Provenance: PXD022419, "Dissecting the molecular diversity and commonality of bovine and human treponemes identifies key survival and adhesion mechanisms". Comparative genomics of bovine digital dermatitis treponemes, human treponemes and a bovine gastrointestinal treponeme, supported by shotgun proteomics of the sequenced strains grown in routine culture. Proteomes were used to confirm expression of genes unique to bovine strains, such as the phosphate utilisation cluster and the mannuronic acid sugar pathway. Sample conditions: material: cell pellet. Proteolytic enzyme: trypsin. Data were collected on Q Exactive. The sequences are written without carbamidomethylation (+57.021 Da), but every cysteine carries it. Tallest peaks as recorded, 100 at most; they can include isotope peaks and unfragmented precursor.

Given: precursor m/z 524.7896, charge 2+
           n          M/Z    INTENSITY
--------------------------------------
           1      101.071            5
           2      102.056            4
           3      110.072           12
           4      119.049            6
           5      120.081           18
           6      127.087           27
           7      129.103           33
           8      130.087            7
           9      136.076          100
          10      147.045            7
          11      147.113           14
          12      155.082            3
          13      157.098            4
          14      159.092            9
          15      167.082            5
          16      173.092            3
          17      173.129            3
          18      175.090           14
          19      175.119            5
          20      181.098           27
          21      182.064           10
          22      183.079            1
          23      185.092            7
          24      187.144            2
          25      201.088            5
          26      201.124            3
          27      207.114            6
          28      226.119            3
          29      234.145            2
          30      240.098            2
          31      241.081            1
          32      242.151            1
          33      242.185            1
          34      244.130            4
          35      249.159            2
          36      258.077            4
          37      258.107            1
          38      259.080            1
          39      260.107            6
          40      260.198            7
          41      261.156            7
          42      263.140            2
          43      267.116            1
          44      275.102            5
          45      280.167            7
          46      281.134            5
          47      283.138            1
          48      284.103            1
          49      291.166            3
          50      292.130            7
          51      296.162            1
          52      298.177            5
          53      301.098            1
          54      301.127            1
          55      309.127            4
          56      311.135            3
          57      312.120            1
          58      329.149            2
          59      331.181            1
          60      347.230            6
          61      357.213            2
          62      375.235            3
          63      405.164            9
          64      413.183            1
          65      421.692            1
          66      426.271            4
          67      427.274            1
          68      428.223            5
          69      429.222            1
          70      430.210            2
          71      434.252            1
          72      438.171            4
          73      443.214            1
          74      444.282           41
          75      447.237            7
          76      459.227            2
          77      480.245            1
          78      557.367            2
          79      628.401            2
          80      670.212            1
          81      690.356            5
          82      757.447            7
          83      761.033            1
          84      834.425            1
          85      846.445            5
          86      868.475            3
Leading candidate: YQEALPSLK
How sure: 99%
Formula: C48H77N11O15
Mass error: +4.4 ppm
Explained intensity: 49%
Bond coverage: 7 of 8
Order not shown by the fragments: Y1-Q2
Peaks accounted for: 136.076 Y immonium, 444.282 y4, 129.103 y1-H2O, 147.113 y1, 757.447 y7, 280.167 int(LPS-H2O), 260.198 y2, 130.087 y1-NH3, 292.130 b2, 347.230 y3, 275.102 b2-NH3, 298.177 int(LPS), 101.071 Q immonium, 426.271 y4-H2O, 102.056 E immonium, 868.475 y8-NH3, 311.135 int(QEA-H2O), 628.401 y6, 329.149 int(QEA), 557.367 y5, 434.252 y8-H2O++, 242.185 y2-H2O, 427.274 y4-H2O M+1
Probably co-isolated: AMGVSGVWNK [z=2] - 260.107 b3, 261.156 y2, 447.237 y3, 690.356 y6, 846.445 y8